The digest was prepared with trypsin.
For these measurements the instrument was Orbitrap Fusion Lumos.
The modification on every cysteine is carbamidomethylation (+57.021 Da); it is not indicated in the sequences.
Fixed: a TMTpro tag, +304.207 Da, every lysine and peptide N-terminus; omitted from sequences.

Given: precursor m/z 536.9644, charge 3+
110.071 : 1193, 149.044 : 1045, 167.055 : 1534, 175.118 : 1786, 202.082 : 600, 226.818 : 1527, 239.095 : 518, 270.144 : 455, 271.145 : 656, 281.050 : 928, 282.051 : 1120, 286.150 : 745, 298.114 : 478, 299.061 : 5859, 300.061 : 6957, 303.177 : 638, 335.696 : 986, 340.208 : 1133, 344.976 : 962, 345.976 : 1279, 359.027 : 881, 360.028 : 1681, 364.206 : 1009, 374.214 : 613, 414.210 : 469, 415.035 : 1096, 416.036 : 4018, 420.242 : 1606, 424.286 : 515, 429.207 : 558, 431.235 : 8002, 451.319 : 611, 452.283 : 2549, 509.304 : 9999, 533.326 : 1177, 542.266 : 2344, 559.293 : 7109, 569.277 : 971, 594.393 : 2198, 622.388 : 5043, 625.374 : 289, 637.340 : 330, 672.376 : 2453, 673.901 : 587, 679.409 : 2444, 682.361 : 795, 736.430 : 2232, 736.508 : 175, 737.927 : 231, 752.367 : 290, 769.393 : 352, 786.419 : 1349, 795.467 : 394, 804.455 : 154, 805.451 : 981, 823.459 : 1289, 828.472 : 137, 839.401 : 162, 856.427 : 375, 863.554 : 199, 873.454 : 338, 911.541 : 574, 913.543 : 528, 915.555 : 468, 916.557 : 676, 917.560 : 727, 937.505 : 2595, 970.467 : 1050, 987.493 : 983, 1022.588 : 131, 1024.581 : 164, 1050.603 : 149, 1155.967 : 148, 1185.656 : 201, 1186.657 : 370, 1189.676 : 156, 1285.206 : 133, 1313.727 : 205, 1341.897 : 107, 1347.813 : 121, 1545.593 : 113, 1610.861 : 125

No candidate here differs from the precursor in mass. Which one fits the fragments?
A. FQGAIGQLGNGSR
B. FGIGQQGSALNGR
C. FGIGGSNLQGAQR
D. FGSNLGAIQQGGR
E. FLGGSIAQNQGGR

It is C, FGIGGSNLQGAQR. How many b and y ions match? 2 for A, 6 for B, 16 for C, 5 for D and 5 for E.

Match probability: 0.99
Annotated peaks: 175.118 is y1+; 202.082 is int(SN); 286.150 is y2-NH3+; 303.177 is y2+; 374.214 is y3+; 414.210 is y4-NH3+; 424.286 is a1+; 431.235 is y4+; 452.283 is b1+; 509.304 is b2+; 542.266 is y5-NH3+; 559.293 is y5+; 594.393 is a3+; 622.388 is b3+; 672.376 is y6+; 679.409 is b4+; 736.430 is b5+; 769.393 is y7-NH3+; 786.419 is y7+; 795.467 is a6+; 805.451 is b6-H2O+; 823.459 is b6+; 856.427 is y8-NH3+; 873.454 is y8+; 937.505 is b7+; 970.467 is y10-NH3+; 987.493 is y10+